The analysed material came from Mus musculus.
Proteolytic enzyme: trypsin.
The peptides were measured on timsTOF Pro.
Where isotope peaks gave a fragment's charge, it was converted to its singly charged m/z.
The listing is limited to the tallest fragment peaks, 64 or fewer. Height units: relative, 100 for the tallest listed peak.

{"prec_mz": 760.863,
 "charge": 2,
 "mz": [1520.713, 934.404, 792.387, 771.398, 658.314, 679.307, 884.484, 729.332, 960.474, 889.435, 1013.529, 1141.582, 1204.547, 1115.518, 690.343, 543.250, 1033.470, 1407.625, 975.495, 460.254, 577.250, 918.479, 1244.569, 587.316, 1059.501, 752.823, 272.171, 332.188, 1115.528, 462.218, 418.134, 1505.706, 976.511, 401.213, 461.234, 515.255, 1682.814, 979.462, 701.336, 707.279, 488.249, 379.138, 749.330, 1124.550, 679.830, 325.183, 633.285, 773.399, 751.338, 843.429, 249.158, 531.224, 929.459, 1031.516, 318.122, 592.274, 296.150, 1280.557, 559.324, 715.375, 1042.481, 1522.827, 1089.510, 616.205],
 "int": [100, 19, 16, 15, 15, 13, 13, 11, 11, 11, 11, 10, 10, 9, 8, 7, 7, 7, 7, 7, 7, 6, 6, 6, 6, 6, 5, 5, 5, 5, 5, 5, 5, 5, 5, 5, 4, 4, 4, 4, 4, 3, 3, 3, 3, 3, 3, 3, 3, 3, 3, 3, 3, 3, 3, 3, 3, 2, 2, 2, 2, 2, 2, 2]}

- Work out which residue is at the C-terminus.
  K = lysine.

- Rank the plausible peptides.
  YLEHWLSMEGQK
Confidence: almost certain
Other candidates: -

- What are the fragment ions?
  y3 +GQK (332.19), y4 +E (461.23), y5 +M (592.27), y6 +S (679.31), y7 +L (792.39), y9 +HW (1115.53), y10 +E (1244.57), b4 (543.25), b5 +W (729.33), b7 +LS (929.46), b8-H2O (1042.48), a2 (249.16), a4 (515.26), a5 (701.34), prec (1520.71)